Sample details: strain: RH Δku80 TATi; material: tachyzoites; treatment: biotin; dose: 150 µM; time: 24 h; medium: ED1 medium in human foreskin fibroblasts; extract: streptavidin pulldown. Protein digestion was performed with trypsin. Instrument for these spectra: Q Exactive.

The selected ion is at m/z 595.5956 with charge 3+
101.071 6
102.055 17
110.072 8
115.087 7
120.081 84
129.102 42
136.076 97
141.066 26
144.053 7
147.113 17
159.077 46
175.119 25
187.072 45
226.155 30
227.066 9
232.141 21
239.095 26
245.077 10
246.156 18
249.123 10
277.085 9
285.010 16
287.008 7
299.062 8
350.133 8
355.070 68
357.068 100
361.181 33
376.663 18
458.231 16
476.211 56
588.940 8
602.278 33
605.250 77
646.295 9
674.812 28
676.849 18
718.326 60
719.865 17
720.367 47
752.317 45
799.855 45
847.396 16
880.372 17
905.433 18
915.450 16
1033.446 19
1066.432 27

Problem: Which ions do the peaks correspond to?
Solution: immonium E at 102.055, immonium F at 120.081, immonium Y at 136.076, a2 at 159.077, y1 at 175.119, b2 at 187.072, internal PK at 226.155, internal ED-H2O at 227.066, y2 at 232.141, internal ED at 245.077, b3 at 350.133, y3 at 361.181, y6++ at 376.663, y4 at 476.211, y5 at 605.250, y12++ at 646.295, y13++ at 674.812, y14++ at 718.326, y6 at 752.317, y15++ at 799.855, y8 at 880.372, b11 at 1033.446, y10 at 1066.432

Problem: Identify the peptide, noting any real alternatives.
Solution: GEYSGPKGEGAFEDEGR
ID confidence: confident

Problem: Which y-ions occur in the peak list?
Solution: y1, y2, y3, y4, y5, y6, y8, y10, y12, y13, y14 and y15.